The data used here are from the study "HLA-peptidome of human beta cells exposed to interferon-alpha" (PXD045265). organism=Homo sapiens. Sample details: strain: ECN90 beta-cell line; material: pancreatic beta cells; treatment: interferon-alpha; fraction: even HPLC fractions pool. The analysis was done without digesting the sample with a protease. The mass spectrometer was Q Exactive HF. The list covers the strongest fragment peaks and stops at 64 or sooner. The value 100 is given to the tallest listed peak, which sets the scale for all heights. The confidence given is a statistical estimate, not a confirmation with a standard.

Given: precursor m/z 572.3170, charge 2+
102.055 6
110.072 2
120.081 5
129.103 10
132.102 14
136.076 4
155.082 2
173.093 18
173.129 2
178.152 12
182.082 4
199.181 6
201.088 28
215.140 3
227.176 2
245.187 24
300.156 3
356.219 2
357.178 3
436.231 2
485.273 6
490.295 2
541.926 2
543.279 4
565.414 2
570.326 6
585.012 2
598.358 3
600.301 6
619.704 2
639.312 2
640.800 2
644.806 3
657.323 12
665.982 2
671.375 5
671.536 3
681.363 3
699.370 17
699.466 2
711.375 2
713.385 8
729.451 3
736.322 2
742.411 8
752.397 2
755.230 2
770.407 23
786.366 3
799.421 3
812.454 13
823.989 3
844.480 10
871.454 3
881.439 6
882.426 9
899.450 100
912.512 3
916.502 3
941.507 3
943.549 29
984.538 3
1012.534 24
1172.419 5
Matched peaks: 899.450: b8, 943.549: y8, 201.088: b2, 245.187: y2, 1012.534: b9, 770.407: b7, 173.093: a2, 132.102: y1, 657.323: b6, 844.480: y7, 882.426: b8-NH3, 742.411: a7, 881.439: b8-H2O, 102.055: E immonium, 485.273: internal KNIE, 543.279: b5, 729.451: y6, 357.178: internal NIE, 300.156: b3, 871.454: a8, 984.538: a9, 752.397: b7-H2O, 227.176: y2-H2O, 639.312: b6-H2O, 356.219: y3-H2O
Sequence: AEVDKNIELL (prob. 99%)
PTMs: none; Elemental formula: C50H86N12O18; Monoisotopic mass: 1142.6183 Da; Cleavages seen: 8 of 9; Protein match: Tumor susceptibility gene 101 protein (TSG101, Q99816); Location: 282-291; Neutral mass: 1142.619 Da